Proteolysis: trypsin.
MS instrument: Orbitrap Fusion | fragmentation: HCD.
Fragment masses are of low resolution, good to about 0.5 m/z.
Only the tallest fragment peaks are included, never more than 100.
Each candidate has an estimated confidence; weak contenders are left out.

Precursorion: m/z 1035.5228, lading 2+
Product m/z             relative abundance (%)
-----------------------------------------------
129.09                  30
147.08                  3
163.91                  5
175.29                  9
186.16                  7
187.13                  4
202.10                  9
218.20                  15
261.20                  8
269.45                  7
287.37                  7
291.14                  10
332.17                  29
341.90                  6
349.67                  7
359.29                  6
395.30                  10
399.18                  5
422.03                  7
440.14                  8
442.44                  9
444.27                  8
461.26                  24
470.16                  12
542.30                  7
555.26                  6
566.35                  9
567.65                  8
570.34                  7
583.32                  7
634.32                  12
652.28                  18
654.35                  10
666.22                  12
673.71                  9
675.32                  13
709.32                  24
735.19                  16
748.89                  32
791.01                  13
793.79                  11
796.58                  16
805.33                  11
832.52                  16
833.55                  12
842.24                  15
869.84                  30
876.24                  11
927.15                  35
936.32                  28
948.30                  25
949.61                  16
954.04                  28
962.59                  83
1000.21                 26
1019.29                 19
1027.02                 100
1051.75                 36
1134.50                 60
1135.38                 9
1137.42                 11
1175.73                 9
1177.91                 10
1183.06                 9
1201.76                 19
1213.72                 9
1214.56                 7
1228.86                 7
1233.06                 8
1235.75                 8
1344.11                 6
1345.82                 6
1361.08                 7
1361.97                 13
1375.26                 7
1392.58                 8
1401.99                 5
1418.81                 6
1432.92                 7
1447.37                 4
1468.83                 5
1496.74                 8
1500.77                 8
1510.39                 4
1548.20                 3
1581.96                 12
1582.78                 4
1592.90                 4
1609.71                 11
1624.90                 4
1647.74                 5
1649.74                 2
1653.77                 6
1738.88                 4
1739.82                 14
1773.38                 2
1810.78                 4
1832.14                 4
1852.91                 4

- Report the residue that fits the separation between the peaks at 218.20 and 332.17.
  Gap of 113.97 observed, consistent with residue mass 114.04 for asparagine (N).

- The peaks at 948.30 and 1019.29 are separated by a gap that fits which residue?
  Observed 70.99, residue mass 71.04, matched to alanine (A).

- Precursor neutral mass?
  It is 2069.031 Da, since (m/z − 1.00728) × 2 gives that value.

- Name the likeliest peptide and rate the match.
  THRGLSPAQADSQFLENAK (0.99)

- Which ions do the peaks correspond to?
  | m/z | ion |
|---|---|
| 147.08 | y1 |
| 218.20 | y2 |
| 332.17 | y3 |
| 461.26 | y4 |
| 936.32 | y8 |
| 1051.75 | y9 |
| 1418.81 | y13 |
| 395.30 | b3 |
| 652.28 | b6 |
| 948.30 | b9 |
| 1019.29 | b10 |
| 1134.50 | b11 |
| 675.32 | b13^2+ |
| 1496.74 | b14 |
| 748.89 | b14^2+ |
| 1609.71 | b15 |
| 805.33 | b15^2+ |
| 1738.88 | b16 |
| 869.84 | b16^2+ |
| 1852.91 | b17 |
| 927.15 | b17^2+ |
| 962.59 | b18^2+ |
| 129.09 | y1-H2O |
| 444.27 | y4-NH3 |
| 634.32 | b6-H2O |
| 1592.90 | b15-NH3 |
| 1135.38 | b11 iso1 |

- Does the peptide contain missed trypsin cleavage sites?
  1, C-terminal to R3.

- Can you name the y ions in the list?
  y1, y2, y3, y4, y8, y9 and y13.

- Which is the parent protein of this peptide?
  Band 4.1-like protein 2 (Epb41l2, O70318), residues 374 to 392.

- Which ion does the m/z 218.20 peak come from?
  What appears at m/z 218.20 is y2, namely the last 2 residues (AK), charge 1+.